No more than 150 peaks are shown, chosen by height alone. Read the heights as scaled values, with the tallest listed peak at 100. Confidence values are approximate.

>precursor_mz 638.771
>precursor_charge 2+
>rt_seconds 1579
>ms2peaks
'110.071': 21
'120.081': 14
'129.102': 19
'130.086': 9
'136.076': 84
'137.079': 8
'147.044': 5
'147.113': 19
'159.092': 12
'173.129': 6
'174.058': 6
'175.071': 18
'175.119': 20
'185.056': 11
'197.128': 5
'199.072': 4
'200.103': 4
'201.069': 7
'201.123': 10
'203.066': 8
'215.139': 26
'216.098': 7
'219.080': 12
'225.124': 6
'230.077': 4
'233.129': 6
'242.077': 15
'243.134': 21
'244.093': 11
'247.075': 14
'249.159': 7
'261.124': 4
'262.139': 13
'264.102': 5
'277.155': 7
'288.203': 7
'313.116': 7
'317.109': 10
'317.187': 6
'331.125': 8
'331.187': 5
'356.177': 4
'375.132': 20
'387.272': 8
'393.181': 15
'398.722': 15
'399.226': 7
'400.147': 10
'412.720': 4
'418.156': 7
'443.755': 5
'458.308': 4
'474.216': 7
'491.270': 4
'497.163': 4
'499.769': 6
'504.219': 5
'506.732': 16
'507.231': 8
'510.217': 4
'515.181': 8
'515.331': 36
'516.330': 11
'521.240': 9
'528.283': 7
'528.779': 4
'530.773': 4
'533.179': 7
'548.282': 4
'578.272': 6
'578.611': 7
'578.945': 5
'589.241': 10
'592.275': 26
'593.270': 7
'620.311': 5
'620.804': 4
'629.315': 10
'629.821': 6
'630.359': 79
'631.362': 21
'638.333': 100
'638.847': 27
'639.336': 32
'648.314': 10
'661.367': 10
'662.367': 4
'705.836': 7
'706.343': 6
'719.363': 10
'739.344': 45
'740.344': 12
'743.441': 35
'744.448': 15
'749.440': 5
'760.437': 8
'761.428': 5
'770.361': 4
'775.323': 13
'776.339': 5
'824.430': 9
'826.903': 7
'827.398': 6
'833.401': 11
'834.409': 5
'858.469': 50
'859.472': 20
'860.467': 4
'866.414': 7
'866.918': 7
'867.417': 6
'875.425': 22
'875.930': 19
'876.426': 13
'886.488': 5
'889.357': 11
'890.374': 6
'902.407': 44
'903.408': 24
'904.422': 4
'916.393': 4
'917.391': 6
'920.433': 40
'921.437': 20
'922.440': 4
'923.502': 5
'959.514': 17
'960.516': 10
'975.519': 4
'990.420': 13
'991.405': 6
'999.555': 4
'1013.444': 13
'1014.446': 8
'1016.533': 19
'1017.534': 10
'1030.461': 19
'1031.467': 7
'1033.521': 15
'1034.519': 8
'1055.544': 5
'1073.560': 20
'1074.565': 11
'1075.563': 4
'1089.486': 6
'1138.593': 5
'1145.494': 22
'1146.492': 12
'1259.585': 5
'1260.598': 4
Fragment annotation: 147.113 is y1 +K, 262.139 is y2 +D, 393.181 is y3 +M, 521.240 is y4 +Q, 592.275 is y5 +A, 739.344 is y6 +F, 902.407 is y7 +Y, 1030.461 is y8 +Q, 1145.494 is y9 +D, 247.075 is b2 +MD, 375.132 is b3 +Q, 129.102 is y1-H2O, 130.086 is y1-NH3, 1013.444 is y8-NH3, 506.732 is y8-H2O^2+, 219.080 is a2, 120.081 is immonium F, 136.076 is immonium Y, 137.079 is immonium Y isotope, 507.231 is y8-H2O^2+ isotope, 740.344 is y6 isotope, 903.408 is y7 isotope, 1014.446 is y8-NH3 isotope, 1031.467 is y8 isotope, 1146.492 is y9 isotope
Suggested sequence: MDQYFAQMDK
Confidence: 99%
Other contenders: none
Theoretical neutral mass: 1275.5264 Da | Intensity explained: 26% | Bond coverage: 9 of 9 | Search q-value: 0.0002

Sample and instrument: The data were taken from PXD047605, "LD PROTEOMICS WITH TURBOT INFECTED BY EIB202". Species of origin: Scophthalmus maximus. Experimental condition: material: liver lipid droplets; time: 48 hours post-injection; treatment: PBS injection (control). The proteins had been digested by trypsin. Which instrument and fragmentation? Q Exactive HF and HCD.